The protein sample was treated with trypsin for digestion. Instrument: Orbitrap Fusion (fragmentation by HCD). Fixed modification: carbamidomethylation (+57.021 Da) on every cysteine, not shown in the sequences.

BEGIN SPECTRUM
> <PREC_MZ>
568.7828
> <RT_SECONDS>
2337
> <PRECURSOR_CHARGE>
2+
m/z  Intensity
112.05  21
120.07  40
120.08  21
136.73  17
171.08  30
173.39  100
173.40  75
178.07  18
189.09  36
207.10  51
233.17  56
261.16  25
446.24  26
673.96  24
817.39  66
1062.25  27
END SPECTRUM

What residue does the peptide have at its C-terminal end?
The residue is threonine (T).

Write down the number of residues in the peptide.
The peptide has 11 residues.

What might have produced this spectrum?
FLNAQAGDLST (prob. 0.99)

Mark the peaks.
120.07: y_1, 120.08: imm F, 189.09: y_2-H2O, 207.10: y_2, 233.17: a_2, 261.16: b_2, 446.24: b_4, 817.39: b_8

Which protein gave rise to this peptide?
Periplasmic oligopeptide-binding protein (oppA, A0A0D8FXN5), residues 243 to 253.